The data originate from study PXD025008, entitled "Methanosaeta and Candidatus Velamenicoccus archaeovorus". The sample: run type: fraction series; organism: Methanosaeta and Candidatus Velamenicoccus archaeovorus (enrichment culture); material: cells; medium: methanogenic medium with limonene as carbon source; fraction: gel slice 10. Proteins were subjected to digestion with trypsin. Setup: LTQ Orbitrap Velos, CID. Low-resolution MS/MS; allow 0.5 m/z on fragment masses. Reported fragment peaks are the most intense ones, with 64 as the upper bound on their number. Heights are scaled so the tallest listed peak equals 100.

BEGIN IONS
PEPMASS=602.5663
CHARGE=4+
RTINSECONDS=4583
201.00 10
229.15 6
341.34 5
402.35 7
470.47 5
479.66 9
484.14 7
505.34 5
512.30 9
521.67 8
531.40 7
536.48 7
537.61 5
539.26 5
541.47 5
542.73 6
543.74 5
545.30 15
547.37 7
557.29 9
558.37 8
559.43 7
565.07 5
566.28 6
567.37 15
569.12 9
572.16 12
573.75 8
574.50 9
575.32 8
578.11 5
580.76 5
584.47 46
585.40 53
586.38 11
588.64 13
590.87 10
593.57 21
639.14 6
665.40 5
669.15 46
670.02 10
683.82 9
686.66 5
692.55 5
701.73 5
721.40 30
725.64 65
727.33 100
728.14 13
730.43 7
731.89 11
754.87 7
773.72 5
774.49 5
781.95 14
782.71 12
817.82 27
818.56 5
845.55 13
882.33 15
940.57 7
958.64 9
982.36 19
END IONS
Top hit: DISESLEALIEALKDEEYLVK
ID confidence: 90%
Not ruled out: none
PTMs: none | Molecular formula: C107H175N23O39 | Precursor mass error: -2.3 ppm | Precursor neutral mass: 2406.236 Da | Stretches of unproven order: D1-I2, S3-E4, S5-L6, E11-A12, K14-K21
Assignments: 201.00: a2, 341.34: y3-18, 505.34: y4-17, 512.30: y8^2, 536.48: b10^2, 569.12: y9^2, 588.64: y15^3, 669.15: y11^2, 683.82: b13-18^2, 725.64: y12^2, 727.33: y19^3, 781.95: y13^2, 817.82: y14^2, 845.55: b8, 882.33: y15^2, 958.64: b9, 982.36: y17^2